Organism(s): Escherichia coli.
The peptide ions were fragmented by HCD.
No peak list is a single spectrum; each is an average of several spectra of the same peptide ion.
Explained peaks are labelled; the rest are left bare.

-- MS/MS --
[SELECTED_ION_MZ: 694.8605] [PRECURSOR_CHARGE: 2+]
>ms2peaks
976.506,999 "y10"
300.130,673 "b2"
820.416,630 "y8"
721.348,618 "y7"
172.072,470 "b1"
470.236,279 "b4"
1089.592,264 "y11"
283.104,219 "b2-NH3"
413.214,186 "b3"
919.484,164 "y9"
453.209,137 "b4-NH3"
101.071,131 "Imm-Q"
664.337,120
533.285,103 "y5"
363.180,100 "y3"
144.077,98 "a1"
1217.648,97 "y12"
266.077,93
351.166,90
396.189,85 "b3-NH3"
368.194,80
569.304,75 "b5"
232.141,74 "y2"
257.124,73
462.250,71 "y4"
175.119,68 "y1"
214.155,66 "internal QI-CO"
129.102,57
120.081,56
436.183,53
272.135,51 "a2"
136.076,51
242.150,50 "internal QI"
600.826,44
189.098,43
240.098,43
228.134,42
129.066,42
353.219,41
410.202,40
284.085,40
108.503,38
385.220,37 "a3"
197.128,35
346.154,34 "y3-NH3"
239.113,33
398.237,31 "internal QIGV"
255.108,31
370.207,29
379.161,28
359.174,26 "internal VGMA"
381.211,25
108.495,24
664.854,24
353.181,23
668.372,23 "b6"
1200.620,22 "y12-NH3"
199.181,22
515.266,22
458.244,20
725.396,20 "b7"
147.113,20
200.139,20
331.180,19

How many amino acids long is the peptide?
Length: 13 residues.

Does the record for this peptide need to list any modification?
Yes. Mods: carbamylation on the N-terminus.

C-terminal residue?
That is arginine (R).

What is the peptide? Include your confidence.
1. (+43.01)-QQIGVVGMAVMGR, 99%